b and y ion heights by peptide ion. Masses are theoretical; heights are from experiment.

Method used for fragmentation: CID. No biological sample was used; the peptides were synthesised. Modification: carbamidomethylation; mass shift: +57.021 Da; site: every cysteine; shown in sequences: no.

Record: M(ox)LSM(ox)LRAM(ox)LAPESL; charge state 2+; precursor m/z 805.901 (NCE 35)
x=261.127 y=4 "b(2)"
x=348.159 y=5 "b(3)"
x=348.177 y=5 "y(3)"
x=445.229 y=457 "y(4)"
x=491.730 y=4 "b(8)(2+)"
x=495.194 y=4 "b(4)"
x=502.266 y=1 "y(9)(2+)"
x=516.266 y=94 "y(5)"
x=548.272 y=11 "b(9)(2+)"
x=583.790 y=61 "b(10)(2+)"
x=608.278 y=9 "b(5)"
x=629.350 y=21 "y(6)"
x=632.317 y=24 "b(11)(2+)"
x=632.325 y=24 "y(11)(2+)"
x=675.841 y=9 "y(12)(2+)"
x=696.838 y=128 "b(12)(2+)"
x=740.354 y=139 "b(13)(2+)"
x=764.379 y=31 "b(6)"
x=776.386 y=13 "y(7)"
x=835.416 y=20 "b(7)"
x=847.423 y=12 "y(8)"
x=982.452 y=50 "b(8)"
x=1003.524 y=27 "y(9)"
x=1095.536 y=152 "b(9)"
x=1116.608 y=8 "y(10)"
x=1166.573 y=999 "b(10)"
x=1263.626 y=8 "b(11)"
x=1263.644 y=8 "y(11)"
x=1350.676 y=18 "y(12)"
x=1392.668 y=4 "b(12)"
x=1463.760 y=1 "y(13)"
x=1479.700 y=1 "b(13)"

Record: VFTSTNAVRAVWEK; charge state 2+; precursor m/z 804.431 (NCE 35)
x=247.144 y=24 "b(2)"
x=276.155 y=157 "y(2)"
x=348.192 y=82 "b(3)"
x=435.224 y=13 "b(4)"
x=444.259 y=23 "y(7)(2+)"
x=462.235 y=447 "y(3)"
x=524.283 y=55 "b(10)(2+)"
x=536.271 y=24 "b(5)"
x=536.799 y=24 "y(9)(2+)"
x=561.303 y=103 "y(4)"
x=573.817 y=41 "b(11)(2+)"
x=587.322 y=119 "y(10)(2+)"
x=630.838 y=209 "y(11)(2+)"
x=632.340 y=181 "y(5)"
x=650.314 y=35 "b(6)"
x=666.857 y=119 "b(12)(2+)"
x=681.362 y=782 "y(12)(2+)"
x=721.352 y=72 "b(7)"
x=731.378 y=192 "b(13)(2+)"
x=754.896 y=326 "y(13)(2+)"
x=788.441 y=344 "y(6)"
x=820.420 y=42 "b(8)"
x=887.510 y=233 "y(7)"
x=958.547 y=191 "y(8)"
x=976.521 y=180 "b(9)"
x=1047.558 y=175 "b(10)"
x=1072.590 y=234 "y(9)"
x=1146.627 y=999 "b(11)"
x=1173.637 y=143 "y(10)"
x=1260.670 y=130 "y(11)"
x=1332.706 y=399 "b(12)"
x=1361.717 y=168 "y(12)"
x=1461.749 y=337 "b(13)"
x=1508.786 y=10 "y(13)"

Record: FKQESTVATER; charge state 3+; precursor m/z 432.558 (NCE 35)
x=175.119 y=14 "y(1)"
x=203.108 y=14 "y(3)(2+)"
x=238.627 y=90 "y(4)(2+)"
x=267.140 y=3 "b(4)(2+)"
x=276.171 y=38 "b(2)"
x=288.161 y=149 "y(5)(2+)"
x=304.162 y=78 "y(2)"
x=310.656 y=46 "b(5)(2+)"
x=338.685 y=52 "y(6)(2+)"
x=361.179 y=107 "b(6)(2+)"
x=382.201 y=15 "y(7)(2+)"
x=404.229 y=16 "b(3)"
x=405.209 y=379 "y(3)"
x=410.714 y=682 "b(7)(2+)"
x=446.232 y=126 "b(8)(2+)"
x=446.722 y=126 "y(8)(2+)"
x=476.246 y=999 "y(4)"
x=496.756 y=33 "b(9)(2+)"
x=510.751 y=16 "y(9)(2+)"
x=533.272 y=27 "b(4)"
x=561.277 y=10 "b(10)(2+)"
x=574.799 y=12 "y(10)(2+)"
x=575.315 y=166 "y(5)"
x=620.304 y=47 "b(5)"
x=676.362 y=32 "y(6)"
x=721.352 y=147 "b(6)"
x=763.394 y=14 "y(7)"
x=820.420 y=57 "b(7)"
x=891.457 y=8 "b(8)"
x=892.437 y=1 "y(8)"

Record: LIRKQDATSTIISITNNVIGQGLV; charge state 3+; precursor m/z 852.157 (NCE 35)
x=288.192 y=21 "y(3)"
x=383.277 y=23 "b(3)"
x=473.272 y=98 "y(5)"
x=507.291 y=17 "b(9)(2+)"
x=511.371 y=14 "b(4)"
x=586.356 y=135 "y(6)"
x=614.356 y=305 "b(11)(2+)"
x=639.430 y=12 "b(5)"
x=670.898 y=825 "b(12)(2+)"
x=714.414 y=243 "b(13)(2+)"
x=754.457 y=27 "b(6)"
x=770.956 y=503 "b(14)(2+)"
x=821.480 y=399 "b(15)(2+)"
x=825.494 y=128 "b(7)"
x=878.502 y=74 "b(16)(2+)"
x=913.510 y=128 "y(9)"
x=985.057 y=485 "b(18)(2+)"
x=1014.558 y=281 "y(10)"
x=1041.599 y=999 "b(19)(2+)"
x=1127.642 y=25 "y(11)"
x=1134.140 y=344 "b(21)(2+)"
x=1162.650 y=804 "b(22)(2+)"
x=1214.674 y=391 "y(12)"
x=1219.192 y=70 "b(23)(2+)"
x=1227.706 y=12 "b(11)"
x=1327.758 y=145 "y(13)"
x=1340.790 y=12 "b(12)"
x=1541.890 y=15 "y(15)"
x=1916.033 y=18 "y(19)"

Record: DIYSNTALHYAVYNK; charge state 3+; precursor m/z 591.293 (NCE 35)
x=229.118 y=55 "b(2)"
x=261.156 y=2 "y(2)"
x=262.147 y=1 "y(4)(2+)"
x=379.198 y=1 "y(6)(2+)"
x=392.182 y=16 "b(3)"
x=424.219 y=4 "y(3)"
x=479.214 y=12 "b(4)"
x=504.269 y=10 "y(8)(2+)"
x=508.246 y=7 "b(9)(2+)"
x=523.287 y=7 "y(4)"
x=539.788 y=15 "y(9)(2+)"
x=593.257 y=1 "b(5)"
x=594.325 y=1 "y(5)"
x=625.296 y=5 "b(11)(2+)"
x=647.333 y=49 "y(11)(2+)"
x=674.830 y=4 "b(12)(2+)"
x=690.849 y=159 "y(12)(2+)"
x=694.304 y=13 "b(6)"
x=756.362 y=6 "b(13)(2+)"
x=757.388 y=7 "y(6)"
x=765.341 y=6 "b(7)"
x=772.381 y=999 "y(13)(2+)"
x=828.923 y=1 "y(14)(2+)"
x=878.425 y=1 "b(8)"
x=894.447 y=3 "y(7)"
x=1007.531 y=1 "y(8)"
x=1078.568 y=1 "y(9)"
x=1179.616 y=1 "y(10)"
x=1249.585 y=1 "b(11)"
x=1348.653 y=1 "b(12)"

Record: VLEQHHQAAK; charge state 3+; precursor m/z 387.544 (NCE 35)
x=147.113 y=3 "y(1)"
x=209.126 y=3 "y(4)(2+)"
x=213.160 y=148 "b(2)"
x=218.150 y=9 "y(2)"
x=277.656 y=28 "y(5)(2+)"
x=289.187 y=11 "y(3)"
x=304.164 y=9 "b(5)(2+)"
x=342.202 y=23 "b(3)"
x=346.185 y=43 "y(6)(2+)"
x=372.693 y=40 "b(6)(2+)"
x=410.215 y=38 "y(7)(2+)"
x=417.246 y=22 "y(4)"
x=436.722 y=17 "b(7)(2+)"
x=470.261 y=12 "b(4)"
x=472.241 y=25 "b(8)(2+)"
x=474.736 y=999 "y(8)(2+)"
x=507.759 y=58 "b(9)(2+)"
x=531.278 y=371 "y(9)(2+)"
x=554.305 y=25 "y(5)"
x=691.363 y=16 "y(6)"
x=744.379 y=2 "b(6)"
x=819.422 y=2 "y(7)"

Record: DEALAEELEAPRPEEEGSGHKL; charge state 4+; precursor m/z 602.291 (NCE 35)
x=181.108 y=69 "y(5)(3+)"
x=199.132 y=47 "y(3)(2+)"
x=200.115 y=16 "y(6)(3+)"
x=243.129 y=25 "y(7)(3+)"
x=245.077 y=720 "b(2)"
x=260.197 y=21 "y(2)"
x=271.158 y=17 "y(5)(2+)"
x=286.143 y=8 "y(8)(3+)"
x=316.114 y=859 "b(3)"
x=329.158 y=3 "y(9)(3+)"
x=361.509 y=11 "y(10)(3+)"
x=364.190 y=27 "y(7)(2+)"
x=413.542 y=14 "y(11)(3+)"
x=429.198 y=432 "b(4)"
x=445.893 y=87 "y(12)(3+)"
x=454.277 y=33 "y(4)"
x=493.233 y=38 "y(9)(2+)"
x=500.235 y=221 "b(5)"
x=512.586 y=100 "y(14)(3+)"
x=541.309 y=162 "y(5)"
x=541.759 y=162 "y(10)(2+)"
x=550.281 y=228 "y(15)(3+)"
x=619.810 y=22 "y(11)(2+)"
x=629.278 y=63 "b(6)"
x=668.336 y=475 "y(12)(2+)"
x=697.683 y=999 "y(19)(3+)"
x=703.855 y=234 "y(13)(2+)"
x=711.349 y=32 "b(13)(2+)"
x=716.322 y=73 "b(20)(3+)"
x=727.373 y=47 "y(7)"
x=758.320 y=94 "b(7)"
x=759.021 y=144 "b(21)(3+)"
x=764.377 y=48 "y(21)(3+)"
x=768.376 y=472 "y(14)(2+)"
x=824.918 y=255 "y(15)(2+)"
x=840.392 y=20 "b(15)(2+)"
x=856.416 y=12 "y(8)"
x=871.404 y=41 "b(8)"
x=889.439 y=284 "y(16)(2+)"
x=933.424 y=8 "b(17)(2+)"
x=953.961 y=154 "y(17)(2+)"
x=985.458 y=5 "y(9)"
x=989.479 y=185 "y(18)(2+)"
x=1000.447 y=95 "b(9)"
x=1005.450 y=2 "b(19)(2+)"
x=1071.484 y=14 "b(10)"
x=1081.540 y=1 "y(20)(2+)"
x=1082.511 y=11 "y(10)"
x=1168.537 y=3 "b(11)"
x=1238.612 y=1 "y(11)"
x=1324.638 y=1 "b(12)"

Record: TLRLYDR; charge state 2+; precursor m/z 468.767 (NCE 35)
x=175.119 y=494 "y(1)"
x=215.139 y=19 "b(2)"
x=290.146 y=13 "y(2)"
x=324.197 y=2 "b(5)(2+)"
x=361.701 y=18 "y(5)(2+)"
x=371.240 y=40 "b(3)"
x=381.711 y=5 "b(6)(2+)"
x=418.243 y=16 "y(6)(2+)"
x=453.209 y=38 "y(3)"
x=484.324 y=10 "b(4)"
x=566.293 y=86 "y(4)"
x=647.388 y=30 "b(5)"
x=722.394 y=1 "y(5)"
x=762.414 y=999 "b(6)"

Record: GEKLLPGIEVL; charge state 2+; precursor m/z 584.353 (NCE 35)
x=187.071 y=5 "b(2)"
x=231.170 y=32 "y(2)"
x=271.171 y=1 "b(5)(2+)"
x=315.166 y=19 "b(3)"
x=348.208 y=1 "b(7)(2+)"
x=360.213 y=118 "y(3)"
x=404.750 y=12 "b(8)(2+)"
x=428.250 y=53 "b(4)"
x=469.271 y=90 "b(9)(2+)"
x=473.297 y=1 "y(4)"
x=491.321 y=7 "y(9)(2+)"
x=518.805 y=572 "b(10)(2+)"
x=530.318 y=17 "y(5)"
x=541.334 y=999 "b(5)"
x=555.842 y=52 "y(10)(2+)"
x=627.371 y=981 "y(6)"
x=638.387 y=31 "b(6)"
x=695.409 y=6 "b(7)"
x=740.455 y=55 "y(7)"
x=808.493 y=300 "b(8)"
x=853.539 y=49 "y(8)"
x=937.535 y=151 "b(9)"
x=981.634 y=16 "y(9)"
x=1036.604 y=49 "b(10)"

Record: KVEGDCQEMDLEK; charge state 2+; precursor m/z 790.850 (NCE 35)
x=228.171 y=13 "b(2)"
x=276.155 y=115 "y(2)"
x=345.150 y=9 "b(6)(2+)"
x=357.213 y=139 "b(3)"
x=389.239 y=354 "y(3)"
x=409.179 y=5 "b(7)(2+)"
x=414.235 y=34 "b(4)"
x=504.266 y=244 "y(4)"
x=526.723 y=32 "y(8)(2+)"
x=529.262 y=401 "b(5)"
x=539.221 y=17 "b(9)(2+)"
x=584.236 y=14 "y(9)(2+)"
x=596.734 y=79 "b(10)(2+)"
x=612.747 y=37 "y(10)(2+)"
x=635.307 y=374 "y(5)"
x=653.276 y=49 "b(11)(2+)"
x=677.268 y=68 "y(11)(2+)"
x=689.292 y=77 "b(6)"
x=717.797 y=50 "b(12)(2+)"
x=726.803 y=336 "y(12)(2+)"
x=764.349 y=234 "y(6)"
x=817.351 y=103 "b(7)"
x=892.408 y=100 "y(7)"
x=946.393 y=286 "b(8)"
x=1052.439 y=870 "y(8)"
x=1077.434 y=200 "b(9)"
x=1167.466 y=117 "y(9)"
x=1192.461 y=873 "b(10)"
x=1224.487 y=999 "y(10)"
x=1305.545 y=342 "b(11)"
x=1353.530 y=921 "y(11)"
x=1434.588 y=480 "b(12)"
x=1452.598 y=408 "y(12)"

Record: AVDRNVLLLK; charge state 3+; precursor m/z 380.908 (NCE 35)
x=147.113 y=7 "y(1)"
x=171.113 y=67 "b(2)"
x=187.144 y=4 "y(3)(2+)"
x=221.624 y=2 "b(4)(2+)"
x=243.686 y=25 "y(4)(2+)"
x=260.197 y=17 "y(2)"
x=278.646 y=9 "b(5)(2+)"
x=286.140 y=2 "b(3)"
x=293.220 y=6 "y(5)(2+)"
x=328.180 y=97 "b(6)(2+)"
x=373.281 y=137 "y(3)"
x=441.264 y=12 "b(8)(2+)"
x=442.241 y=6 "b(4)"
x=486.365 y=999 "y(4)"
x=497.806 y=3 "b(9)(2+)"
x=535.340 y=33 "y(9)(2+)"
x=556.284 y=24 "b(5)"
x=585.433 y=4 "y(5)"
x=655.352 y=41 "b(6)"
x=699.476 y=1 "y(6)"
x=768.436 y=3 "b(7)"
x=881.520 y=1 "b(8)"

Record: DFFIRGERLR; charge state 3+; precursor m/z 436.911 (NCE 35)
x=175.119 y=367 "y(1)"
x=222.656 y=317 "y(3)(2+)"
x=263.103 y=203 "b(2)"
x=287.177 y=26 "y(4)(2+)"
x=288.203 y=102 "y(2)"
x=315.688 y=230 "y(5)(2+)"
x=340.182 y=4 "b(5)(2+)"
x=410.171 y=146 "b(3)"
x=433.214 y=3 "b(7)(2+)"
x=444.304 y=37 "y(3)"
x=450.280 y=243 "y(7)(2+)"
x=511.264 y=481 "b(8)(2+)"
x=523.815 y=999 "y(8)(2+)"
x=567.806 y=136 "b(9)(2+)"
x=573.347 y=15 "y(4)"
x=597.349 y=63 "y(9)(2+)"
x=630.368 y=37 "y(5)"
x=679.356 y=29 "b(5)"
x=736.378 y=8 "b(6)"
x=786.469 y=1 "y(6)"
x=865.420 y=83 "b(7)"

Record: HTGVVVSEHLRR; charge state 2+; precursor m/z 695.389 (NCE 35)
x=239.114 y=258 "b(2)"
x=296.135 y=39 "b(3)"
x=297.174 y=31 "b(6)(2+)"
x=331.220 y=43 "y(2)"
x=395.204 y=271 "b(4)"
x=399.222 y=26 "y(6)(2+)"
x=405.211 y=2 "b(8)(2+)"
x=444.304 y=51 "y(3)"
x=494.272 y=249 "b(5)"
x=498.291 y=38 "y(8)(2+)"
x=530.283 y=44 "b(10)(2+)"
x=547.825 y=63 "y(9)(2+)"
x=576.336 y=664 "y(10)(2+)"
x=581.363 y=868 "y(4)"
x=593.341 y=306 "b(6)"
x=608.333 y=711 "b(11)(2+)"
x=626.860 y=378 "y(11)(2+)"
x=680.373 y=269 "b(7)"
x=710.406 y=90 "y(5)"
x=797.438 y=174 "y(6)"
x=809.415 y=490 "b(8)"
x=896.506 y=193 "y(7)"
x=946.474 y=92 "b(9)"
x=995.574 y=304 "y(8)"
x=1059.558 y=126 "b(10)"
x=1094.643 y=20 "y(9)"
x=1151.664 y=125 "y(10)"
x=1215.659 y=999 "b(11)"
x=1252.712 y=35 "y(11)"